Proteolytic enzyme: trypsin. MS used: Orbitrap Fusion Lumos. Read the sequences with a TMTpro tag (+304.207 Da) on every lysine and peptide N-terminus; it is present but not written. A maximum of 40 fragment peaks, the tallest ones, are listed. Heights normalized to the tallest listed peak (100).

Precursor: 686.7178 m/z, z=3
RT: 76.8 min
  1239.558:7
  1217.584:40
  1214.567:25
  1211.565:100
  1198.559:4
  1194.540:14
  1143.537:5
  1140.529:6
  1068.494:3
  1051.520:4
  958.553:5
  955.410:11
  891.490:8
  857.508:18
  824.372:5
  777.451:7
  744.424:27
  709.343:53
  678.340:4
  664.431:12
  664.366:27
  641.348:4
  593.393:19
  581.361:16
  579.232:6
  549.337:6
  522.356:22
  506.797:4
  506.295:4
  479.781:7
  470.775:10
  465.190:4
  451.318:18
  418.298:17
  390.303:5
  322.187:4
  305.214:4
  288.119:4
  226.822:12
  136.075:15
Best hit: IYYITADSYAAAK (firm, 99%)
Mods: only the fixed ones
Chemical formula: C84[13C]14H150N16[15N]4O27
Mass error: -0.7 ppm
Intensity explained: 32%
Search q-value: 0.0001
Measured neutral mass: 2057.132 Da
Matched peaks:
| m/z | ion |
|---|---|
| 744.424 | b3 |
| 522.356 | y2 |
| 593.393 | y3 |
| 857.508 | b4 |
| 451.318 | y1 |
| 418.298 | b1 |
| 581.361 | b2 |
| 136.075 | immonium Y |
| 664.431 | y4 |
| 958.553 | b5 |
| 390.303 | a1 |
| 305.214 | intact tag |
| 288.119 | int. TAD |